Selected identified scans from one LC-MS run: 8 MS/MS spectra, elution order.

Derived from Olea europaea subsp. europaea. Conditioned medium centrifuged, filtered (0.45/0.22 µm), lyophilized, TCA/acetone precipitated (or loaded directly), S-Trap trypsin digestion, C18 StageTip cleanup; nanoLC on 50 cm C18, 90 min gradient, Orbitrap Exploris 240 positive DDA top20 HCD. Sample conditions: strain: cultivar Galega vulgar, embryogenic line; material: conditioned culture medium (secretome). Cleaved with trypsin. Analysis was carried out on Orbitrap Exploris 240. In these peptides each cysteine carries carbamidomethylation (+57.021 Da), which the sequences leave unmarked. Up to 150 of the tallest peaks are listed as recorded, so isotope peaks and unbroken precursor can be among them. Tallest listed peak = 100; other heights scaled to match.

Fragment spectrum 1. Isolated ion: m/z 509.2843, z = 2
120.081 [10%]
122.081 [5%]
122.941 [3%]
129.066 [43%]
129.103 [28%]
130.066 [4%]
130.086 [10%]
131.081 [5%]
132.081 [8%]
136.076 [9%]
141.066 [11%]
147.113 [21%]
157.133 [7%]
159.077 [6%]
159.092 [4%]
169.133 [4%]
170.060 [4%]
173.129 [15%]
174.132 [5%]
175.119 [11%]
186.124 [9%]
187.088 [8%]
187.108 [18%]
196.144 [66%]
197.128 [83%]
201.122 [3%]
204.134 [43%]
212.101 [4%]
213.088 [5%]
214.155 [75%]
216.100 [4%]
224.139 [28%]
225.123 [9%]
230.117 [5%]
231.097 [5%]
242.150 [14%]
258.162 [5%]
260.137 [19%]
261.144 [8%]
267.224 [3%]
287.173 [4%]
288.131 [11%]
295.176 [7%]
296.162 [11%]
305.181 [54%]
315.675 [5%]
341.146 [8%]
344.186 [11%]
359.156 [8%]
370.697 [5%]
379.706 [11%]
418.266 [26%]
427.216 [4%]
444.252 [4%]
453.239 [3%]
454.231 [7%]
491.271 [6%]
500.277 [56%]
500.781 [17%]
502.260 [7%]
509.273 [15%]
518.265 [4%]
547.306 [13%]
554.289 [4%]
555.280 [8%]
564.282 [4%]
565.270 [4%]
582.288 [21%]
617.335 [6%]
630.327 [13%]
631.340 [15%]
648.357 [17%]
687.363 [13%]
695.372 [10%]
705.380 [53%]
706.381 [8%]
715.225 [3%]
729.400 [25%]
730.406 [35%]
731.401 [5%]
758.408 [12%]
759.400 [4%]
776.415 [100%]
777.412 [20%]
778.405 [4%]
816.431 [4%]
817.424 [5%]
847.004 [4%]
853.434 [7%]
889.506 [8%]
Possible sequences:
#1 QIAGTELTGK (secure)
PTMs: none
Formula: C43H76N12O16
Share of listed intensity explained: 62%
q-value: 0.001
From protein: Superoxide dismutase (OLEA9_A108938, A0A8S0QZH7)
Peak assignments: 129.066: internal-AG, 129.103: y1-H2O, 130.086: y1-NH3, 131.081: internal-GT-CO, 141.066: internal-GT-H2O, 147.113: y1, 159.077: internal-GT, 186.124: y2-H2O, 187.108: y2-NH3, 204.134: y2, 213.088: internal-TE-H2O, 214.155: a2, 224.139: b2-H2O, 225.123: b2-NH3, 231.097: internal-TE, 242.150: b2, 287.173: y3-H2O, 295.176: b3-H2O, 296.162: b3-NH3, 305.181: y3, 315.675: y6-H2O 2+, 344.186: y7-H2O 2+, 359.156: internal-AGTE, 379.706: y8-H2O 2+, 418.266: y4, 454.231: b5-NH3, 500.277: precursor-H2O 2+, 500.781: precursor-H2O 2+ isotope, 547.306: y5, 582.288: b6-H2O, 648.357: y6, 687.363: y7-H2O, 695.372: b7-H2O, 705.380: y7, 706.381: y7 isotope, 758.408: y8-H2O, 776.415: y8, 777.412: y8 isotope, 853.434: b9-H2O, 889.506: y9

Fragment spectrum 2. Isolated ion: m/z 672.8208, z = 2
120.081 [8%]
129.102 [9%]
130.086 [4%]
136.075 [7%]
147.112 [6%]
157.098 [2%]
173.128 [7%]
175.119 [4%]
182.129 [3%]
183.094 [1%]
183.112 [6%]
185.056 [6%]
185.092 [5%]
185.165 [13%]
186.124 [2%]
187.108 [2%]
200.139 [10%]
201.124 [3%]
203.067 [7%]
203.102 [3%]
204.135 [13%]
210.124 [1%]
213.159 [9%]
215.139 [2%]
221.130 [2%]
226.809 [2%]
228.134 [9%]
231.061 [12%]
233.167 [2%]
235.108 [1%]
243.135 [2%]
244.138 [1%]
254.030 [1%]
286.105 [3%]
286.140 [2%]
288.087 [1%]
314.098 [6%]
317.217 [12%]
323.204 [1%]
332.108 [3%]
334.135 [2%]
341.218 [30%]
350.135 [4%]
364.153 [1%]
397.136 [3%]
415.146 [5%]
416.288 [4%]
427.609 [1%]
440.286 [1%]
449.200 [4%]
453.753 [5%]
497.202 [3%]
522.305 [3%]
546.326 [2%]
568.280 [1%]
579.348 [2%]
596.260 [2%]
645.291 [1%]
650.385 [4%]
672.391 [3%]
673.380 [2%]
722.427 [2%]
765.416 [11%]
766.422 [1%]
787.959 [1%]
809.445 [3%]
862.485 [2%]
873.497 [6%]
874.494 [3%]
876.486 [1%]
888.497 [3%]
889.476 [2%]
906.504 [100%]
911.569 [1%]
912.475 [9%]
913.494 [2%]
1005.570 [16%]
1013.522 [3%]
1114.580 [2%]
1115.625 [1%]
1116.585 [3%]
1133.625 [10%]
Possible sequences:
#1 DDTTFDAYVIGK (secure)
PTMs: none
Formula: C60H89N13O22
Share of listed intensity explained: 31%
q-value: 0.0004
Peak assignments: 120.081: imm F, 129.102: y1-H2O, 130.086: y1-NH3, 136.075: imm Y, 147.112: y1, 186.124: y2-H2O, 187.108: y2-NH3, 203.067: a2, 204.135: y2, 231.061: b2, 314.098: b3-H2O, 317.217: y3, 332.108: b3, 350.135: internal-DAY, 415.146: b4-H2O, 416.288: y4, 449.200: internal-DAYV, 497.202: internal-FDAY, 579.348: y5, 650.385: y6, 765.416: y7, 766.422: y7 isotope, 912.475: y8, 1013.522: y9, 1114.580: y10

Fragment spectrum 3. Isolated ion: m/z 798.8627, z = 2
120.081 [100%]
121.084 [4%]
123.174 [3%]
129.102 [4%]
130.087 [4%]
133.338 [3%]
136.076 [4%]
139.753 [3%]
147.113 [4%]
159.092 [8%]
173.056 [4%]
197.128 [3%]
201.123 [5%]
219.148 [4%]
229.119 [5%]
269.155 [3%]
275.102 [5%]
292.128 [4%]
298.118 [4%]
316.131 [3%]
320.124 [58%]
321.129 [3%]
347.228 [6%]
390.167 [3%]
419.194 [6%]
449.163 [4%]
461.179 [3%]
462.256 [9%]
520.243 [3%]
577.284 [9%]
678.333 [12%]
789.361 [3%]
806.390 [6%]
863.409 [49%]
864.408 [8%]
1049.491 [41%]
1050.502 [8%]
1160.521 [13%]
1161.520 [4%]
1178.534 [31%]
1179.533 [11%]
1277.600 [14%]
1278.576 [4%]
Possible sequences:
#1 DGFVEWGQTDDSIK (secure)
PTMs: none
Formula: C70H101N17O26
Share of listed intensity explained: 91%
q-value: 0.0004
Peak assignments: 120.081: imm F, 121.084: imm F isotope, 129.102: y1-H2O, 130.087: y1-NH3, 147.113: y1, 159.092: imm W, 173.056: b2, 201.123: internal-SI, 229.119: internal-VE, 292.128: a3, 298.118: internal-EW-H2O, 316.131: internal-EW, 320.124: b3, 321.129: b3 isotope, 347.228: y3, 419.194: b4, 462.256: y4, 577.284: y5, 678.333: y6, 789.361: y7-NH3, 806.390: y7, 863.409: y8, 864.408: y8 isotope, 1049.491: y9, 1050.502: y9 isotope, 1160.521: y10-H2O, 1161.520: y10-H2O isotope, 1178.534: y10, 1179.533: y10 isotope, 1277.600: y11

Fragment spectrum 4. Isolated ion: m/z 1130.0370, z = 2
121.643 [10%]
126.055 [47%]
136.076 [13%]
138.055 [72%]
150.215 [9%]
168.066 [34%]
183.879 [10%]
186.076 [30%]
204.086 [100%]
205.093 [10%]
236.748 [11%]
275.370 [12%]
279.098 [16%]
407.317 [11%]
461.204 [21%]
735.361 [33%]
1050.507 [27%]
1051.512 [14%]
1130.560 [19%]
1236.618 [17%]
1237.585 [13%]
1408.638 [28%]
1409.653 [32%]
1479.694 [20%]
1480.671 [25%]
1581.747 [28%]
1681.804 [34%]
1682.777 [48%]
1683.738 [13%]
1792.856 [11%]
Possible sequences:
#1 YDLSVTTAGDSVSLDTGVDTSR (probable)
PTMs: none
Formula: C93H151N25O40
Share of listed intensity explained: 39%
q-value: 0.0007
From protein: FAS1 domain-containing protein (OLEA9_A056675, A0A8S0VKV6)
Peak assignments: 136.076: imm Y, 279.098: b2, 461.204: b4-H2O, 735.361: y7, 1050.507: y10, 1051.512: y10 isotope, 1236.618: y12, 1408.638: y14, 1409.653: b14, 1479.694: y15, 1681.804: y17, 1682.777: b17

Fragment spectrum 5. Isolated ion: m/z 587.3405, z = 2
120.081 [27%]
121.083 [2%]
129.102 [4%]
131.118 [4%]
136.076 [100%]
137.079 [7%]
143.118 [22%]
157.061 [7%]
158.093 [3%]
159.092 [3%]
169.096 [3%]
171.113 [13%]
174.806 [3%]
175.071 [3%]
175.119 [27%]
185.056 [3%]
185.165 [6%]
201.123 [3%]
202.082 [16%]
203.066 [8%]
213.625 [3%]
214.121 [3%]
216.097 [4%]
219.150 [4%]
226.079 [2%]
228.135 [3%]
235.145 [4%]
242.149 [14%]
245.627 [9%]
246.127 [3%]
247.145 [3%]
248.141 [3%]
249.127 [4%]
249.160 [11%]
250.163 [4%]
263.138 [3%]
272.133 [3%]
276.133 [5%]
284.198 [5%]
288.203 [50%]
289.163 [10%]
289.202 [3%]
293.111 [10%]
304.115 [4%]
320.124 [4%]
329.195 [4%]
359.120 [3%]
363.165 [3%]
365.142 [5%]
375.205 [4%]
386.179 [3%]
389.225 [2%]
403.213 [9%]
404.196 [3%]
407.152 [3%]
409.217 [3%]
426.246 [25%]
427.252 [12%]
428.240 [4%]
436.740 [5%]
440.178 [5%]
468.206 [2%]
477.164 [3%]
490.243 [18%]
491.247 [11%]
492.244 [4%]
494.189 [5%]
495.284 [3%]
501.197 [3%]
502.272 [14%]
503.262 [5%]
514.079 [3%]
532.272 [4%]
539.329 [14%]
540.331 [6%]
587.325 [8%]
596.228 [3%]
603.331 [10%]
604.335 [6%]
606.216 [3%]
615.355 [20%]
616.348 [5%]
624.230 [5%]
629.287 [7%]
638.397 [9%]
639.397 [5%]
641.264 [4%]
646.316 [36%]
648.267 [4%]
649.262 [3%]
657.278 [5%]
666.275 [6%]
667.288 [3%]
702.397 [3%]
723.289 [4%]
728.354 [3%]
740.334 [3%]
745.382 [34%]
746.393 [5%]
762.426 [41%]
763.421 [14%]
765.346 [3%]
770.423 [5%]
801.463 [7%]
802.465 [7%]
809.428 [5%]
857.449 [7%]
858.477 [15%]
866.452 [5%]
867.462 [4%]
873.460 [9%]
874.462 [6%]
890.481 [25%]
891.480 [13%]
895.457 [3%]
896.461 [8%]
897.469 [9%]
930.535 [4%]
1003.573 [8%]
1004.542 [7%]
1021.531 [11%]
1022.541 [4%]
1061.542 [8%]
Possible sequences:
#1 GIIQFLVNNR (secure)
PTMs: none
Formula: C53H88N16O14
Share of listed intensity explained: 25%
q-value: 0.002
Peak assignments: 120.081: imm F, 121.083: imm F isotope, 143.118: a2, 158.093: y1-NH3, 171.113: b2, 175.119: y1, 272.133: y2-NH3, 284.198: b3, 289.163: y2, 386.179: y3-NH3, 403.213: y3, 502.272: y4, 615.355: y5, 762.426: y6, 873.460: y7-NH3, 874.462: y7-NH3 isotope, 890.481: y7, 891.480: y7 isotope, 1003.573: y8
Apparently also in the isolation window: SDTSQFVQYVLPAM(+15.99)R [z=3] - 203.066: b2, 304.115: b3, 490.243: y4, 603.331: y5, 666.275: b6, 702.397: y6, 765.346: b7

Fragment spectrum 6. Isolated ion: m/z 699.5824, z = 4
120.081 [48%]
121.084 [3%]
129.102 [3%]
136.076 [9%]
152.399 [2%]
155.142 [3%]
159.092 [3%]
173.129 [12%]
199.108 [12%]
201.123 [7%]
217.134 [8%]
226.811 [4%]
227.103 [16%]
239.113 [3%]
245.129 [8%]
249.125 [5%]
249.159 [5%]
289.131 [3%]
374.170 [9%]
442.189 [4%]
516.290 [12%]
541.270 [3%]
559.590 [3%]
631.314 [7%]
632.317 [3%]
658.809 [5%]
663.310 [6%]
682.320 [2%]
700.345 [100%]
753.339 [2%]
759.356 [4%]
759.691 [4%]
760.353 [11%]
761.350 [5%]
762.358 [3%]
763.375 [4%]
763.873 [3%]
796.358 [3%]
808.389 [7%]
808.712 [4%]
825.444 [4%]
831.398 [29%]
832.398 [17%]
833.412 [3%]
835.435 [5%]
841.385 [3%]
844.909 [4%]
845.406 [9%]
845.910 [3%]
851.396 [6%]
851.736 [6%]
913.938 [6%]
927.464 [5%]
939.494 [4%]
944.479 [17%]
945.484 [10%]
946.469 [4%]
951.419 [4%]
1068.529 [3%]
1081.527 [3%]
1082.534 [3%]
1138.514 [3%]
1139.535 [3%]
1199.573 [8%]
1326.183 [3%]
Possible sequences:
#1 FPEFSTFNHYLTETHLAEDINNR (probable)
PTMs: none
Formula: C126H179N33O40
Share of listed intensity explained: 50%
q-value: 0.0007
From protein: Fasciclin-like arabinogalactan 1 (OLEA9_A015667, A0A8S0SSC1)
Peak assignments: 120.081: imm F, 121.084: imm F isotope, 136.076: imm Y, 199.108: internal-PE-CO, 217.134: a2, 227.103: internal-PE, 239.113: internal-TH, 245.129: b2, 249.125: internal-TF, 374.170: b3, 516.290: y4, 541.270: y9 2+, 631.314: y5, 632.317: y5 isotope, 760.353: y6, 761.350: y6 isotope, 762.358: y6 2nd isotope, 763.375: y13 2+, 763.873: y13 2+ isotope, 831.398: y7, 832.398: y7 isotope, 844.909: y14 2+, 927.464: y8-NH3, 944.479: y8, 945.484: y8 isotope, 1081.527: y9, 1082.534: y9 isotope

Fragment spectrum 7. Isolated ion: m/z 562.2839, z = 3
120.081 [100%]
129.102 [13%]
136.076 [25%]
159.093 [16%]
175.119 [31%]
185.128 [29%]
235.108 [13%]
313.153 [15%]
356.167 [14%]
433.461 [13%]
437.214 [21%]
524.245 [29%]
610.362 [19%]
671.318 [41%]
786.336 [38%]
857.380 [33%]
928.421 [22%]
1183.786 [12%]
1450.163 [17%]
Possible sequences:
#1 IALPSQFAADFSFDR (secure)
PTMs: none
Formula: C78H113N19O23
Share of listed intensity explained: 78%
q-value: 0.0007
From protein: Basic 7S globulin-like (OLEA9_A000462, A0A8S0VLB5)
Peak assignments: 120.081: imm F, 175.119: y1, 185.128: b2, 235.108: internal-FS, 313.153: internal-PSQ, 437.214: y3, 524.245: y4, 610.362: b6, 671.318: y5, 786.336: y6, 857.380: y7, 928.421: y8

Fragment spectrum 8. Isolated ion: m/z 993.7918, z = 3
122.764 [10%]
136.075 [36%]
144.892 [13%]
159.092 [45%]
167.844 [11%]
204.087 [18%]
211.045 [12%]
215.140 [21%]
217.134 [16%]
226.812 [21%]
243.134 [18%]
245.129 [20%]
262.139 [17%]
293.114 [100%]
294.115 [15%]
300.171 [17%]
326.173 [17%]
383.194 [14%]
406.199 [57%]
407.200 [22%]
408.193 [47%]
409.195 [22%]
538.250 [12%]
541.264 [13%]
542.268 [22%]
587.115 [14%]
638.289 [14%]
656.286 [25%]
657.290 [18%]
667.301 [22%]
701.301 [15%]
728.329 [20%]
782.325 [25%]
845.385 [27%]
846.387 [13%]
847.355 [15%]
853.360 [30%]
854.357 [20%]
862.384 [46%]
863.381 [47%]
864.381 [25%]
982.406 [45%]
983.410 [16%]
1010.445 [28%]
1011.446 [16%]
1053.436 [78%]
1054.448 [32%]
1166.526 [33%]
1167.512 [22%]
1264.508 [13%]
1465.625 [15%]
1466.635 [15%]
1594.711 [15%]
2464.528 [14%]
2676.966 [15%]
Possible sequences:
#1 IEDSIESAIQWLEGNQLAEADEFEDK (probable)
PTMs: none
Formula: C129H195N31O50
Share of listed intensity explained: 37%
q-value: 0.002
From protein: Heat shock cognate 70 kDa 2-like (OLEA9_A027988, A0A8S0PN01)
Peak assignments: 159.092: imm W, 215.140: a2, 243.134: b2, 262.139: y2, 538.250: y4, 667.301: y5, 782.325: y6, 845.385: b8, 846.387: b8 isotope, 853.360: y7, 854.357: y7 isotope, 982.406: y8, 983.410: y8 isotope, 1053.436: y9, 1054.448: y9 isotope, 1166.526: y10, 1465.625: y13, 1466.635: y13 isotope, 1594.711: y14